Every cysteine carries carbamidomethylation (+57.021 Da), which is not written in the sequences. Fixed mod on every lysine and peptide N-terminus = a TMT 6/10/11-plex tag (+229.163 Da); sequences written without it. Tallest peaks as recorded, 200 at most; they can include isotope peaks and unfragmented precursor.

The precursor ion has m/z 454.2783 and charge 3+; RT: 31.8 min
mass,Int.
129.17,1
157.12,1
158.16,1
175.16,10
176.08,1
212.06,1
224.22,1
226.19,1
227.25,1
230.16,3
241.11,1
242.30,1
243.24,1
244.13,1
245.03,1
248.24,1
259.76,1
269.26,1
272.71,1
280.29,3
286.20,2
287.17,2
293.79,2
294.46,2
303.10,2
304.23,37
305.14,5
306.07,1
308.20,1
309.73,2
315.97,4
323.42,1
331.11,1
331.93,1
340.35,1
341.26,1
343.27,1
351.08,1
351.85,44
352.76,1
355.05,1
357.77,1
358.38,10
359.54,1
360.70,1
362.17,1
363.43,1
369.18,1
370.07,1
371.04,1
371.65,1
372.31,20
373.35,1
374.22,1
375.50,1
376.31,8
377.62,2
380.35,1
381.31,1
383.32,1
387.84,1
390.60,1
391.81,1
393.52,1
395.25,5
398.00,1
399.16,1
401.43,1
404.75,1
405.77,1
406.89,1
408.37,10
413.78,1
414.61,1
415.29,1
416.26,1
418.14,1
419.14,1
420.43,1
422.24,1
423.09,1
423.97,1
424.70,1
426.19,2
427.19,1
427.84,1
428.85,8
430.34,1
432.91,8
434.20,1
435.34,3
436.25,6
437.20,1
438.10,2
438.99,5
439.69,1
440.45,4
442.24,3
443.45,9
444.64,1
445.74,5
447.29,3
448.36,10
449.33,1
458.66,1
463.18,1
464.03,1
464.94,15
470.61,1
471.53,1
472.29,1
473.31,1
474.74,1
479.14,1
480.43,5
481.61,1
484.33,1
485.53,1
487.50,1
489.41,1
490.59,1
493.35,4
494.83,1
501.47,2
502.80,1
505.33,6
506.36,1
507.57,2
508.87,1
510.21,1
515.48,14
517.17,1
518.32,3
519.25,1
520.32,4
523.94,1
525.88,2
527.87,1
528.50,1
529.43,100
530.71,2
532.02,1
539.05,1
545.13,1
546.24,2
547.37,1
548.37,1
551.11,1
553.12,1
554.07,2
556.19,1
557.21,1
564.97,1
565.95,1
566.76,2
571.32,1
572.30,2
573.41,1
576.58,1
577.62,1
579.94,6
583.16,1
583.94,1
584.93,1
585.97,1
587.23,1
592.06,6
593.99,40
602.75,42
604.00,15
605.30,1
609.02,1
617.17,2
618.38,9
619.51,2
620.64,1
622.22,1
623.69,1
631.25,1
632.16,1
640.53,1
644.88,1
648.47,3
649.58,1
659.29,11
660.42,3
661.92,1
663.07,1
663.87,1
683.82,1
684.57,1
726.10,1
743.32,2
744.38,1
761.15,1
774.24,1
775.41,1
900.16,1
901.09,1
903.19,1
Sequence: KDILEER
ID confidence: near certain, 99%
Mods: only the fixed ones
Chemical formula: C54[13C]8H107N13[15N]2O18
Mass error: +0.2 ppm
Matched intensity: 45%
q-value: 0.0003
Explained peaks:
* 175.16 = y1
* 286.20 = y2-18
* 287.17 = y2-17
* 304.23 = y2
* 351.85 = b2(2+)
* 408.37 = b3(2+)
* 448.36 = p-18(3+)
* 464.94 = b4(2+)
* 529.43 = b5(2+)
* 546.24 = y4
* 593.99 = b6(2+)
* 659.29 = y5
* 660.42 = y5 isotope

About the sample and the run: Sample origin: Homo sapiens. Conditions of this sample: run type: fraction series; material: hiPSC-derived pancreatic endocrine cells and adult pancreatic islets (mixed in TMT pool); extract: basic pH reversed-phase peptide fraction. The protease here was trypsin. How were the spectra acquired? On Orbitrap Fusion, using CID. The fragment scans are low resolution (about ±0.5 m/z).